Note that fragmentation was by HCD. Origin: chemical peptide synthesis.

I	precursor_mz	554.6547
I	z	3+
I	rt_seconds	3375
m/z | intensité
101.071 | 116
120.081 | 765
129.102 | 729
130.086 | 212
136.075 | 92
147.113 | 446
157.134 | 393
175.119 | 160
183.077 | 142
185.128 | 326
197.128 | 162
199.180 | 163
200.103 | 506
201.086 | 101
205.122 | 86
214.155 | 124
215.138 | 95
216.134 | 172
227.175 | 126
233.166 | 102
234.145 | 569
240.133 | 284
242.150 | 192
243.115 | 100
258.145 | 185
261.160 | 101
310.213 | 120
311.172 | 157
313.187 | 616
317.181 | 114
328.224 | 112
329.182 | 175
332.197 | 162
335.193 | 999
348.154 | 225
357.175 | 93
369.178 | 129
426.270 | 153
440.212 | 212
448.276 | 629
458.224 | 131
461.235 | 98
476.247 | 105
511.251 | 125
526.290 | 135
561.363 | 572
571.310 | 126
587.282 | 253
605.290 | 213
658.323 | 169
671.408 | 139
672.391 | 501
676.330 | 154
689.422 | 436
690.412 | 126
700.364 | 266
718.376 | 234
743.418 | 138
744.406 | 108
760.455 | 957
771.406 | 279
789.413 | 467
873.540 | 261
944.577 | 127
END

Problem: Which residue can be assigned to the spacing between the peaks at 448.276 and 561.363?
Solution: Between the peaks lies a gap of 113.087, matching leucine or isoleucine (L/I), for which the residue mass is 113.084.

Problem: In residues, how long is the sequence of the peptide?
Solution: 15 residues in total.

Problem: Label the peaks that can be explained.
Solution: imm(Q) = 101.071, imm(F) = 120.081, y1-H2O+ = 129.102, y1-NH3+ = 130.086, y1+ = 147.113, internal LA-CO = 157.134, internal EA-H2O = 183.077, internal LA = 185.128, internal LT-H2O = 197.128, internal LL-CO = 199.180, internal AQ = 200.103, internal EA = 201.086, internal QL-CO = 214.155, internal LT = 215.138, y2-H2O+ = 216.134, internal LL = 227.175, internal FL-CO = 233.166, y2+ = 234.145, b2-H2O+ = 240.133, internal QL = 242.150, b2+ = 258.145, internal FL = 261.160, internal LLT-H2O = 310.213, internal KEA-H2O = 311.172, internal LAQ = 313.187, y3-H2O+ = 317.181, internal LLT = 328.224, internal KEA = 329.182, internal AFL = 332.197, y3+ = 335.193, internal EAF = 348.154, b3-H2O+ = 369.178, internal LAQL = 426.270, b4-H2O+ = 440.212, y4+ = 448.276, b4+ = 458.224, internal KEAF = 476.247, y5+ = 561.363, b5-H2O+ = 587.282, b5+ = 605.290, y6-H2O+ = 671.408, y6-NH3+ = 672.391, y6+ = 689.422, b6-H2O+ = 700.364, b6+ = 718.376, y7+ = 760.455, b7-H2O+ = 771.406, b7+ = 789.413, y8+ = 873.540, y9+ = 944.577

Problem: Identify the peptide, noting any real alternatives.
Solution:
* EKEAFLALAQLLTSK [0.99]

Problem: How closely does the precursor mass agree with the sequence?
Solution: The deviation from the calculated m/z of 554.6539 is +1.4 ppm.

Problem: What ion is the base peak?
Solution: The ion at m/z 335.193 is y3+, corresponding to the last 3 residues (TSK), charge 1+.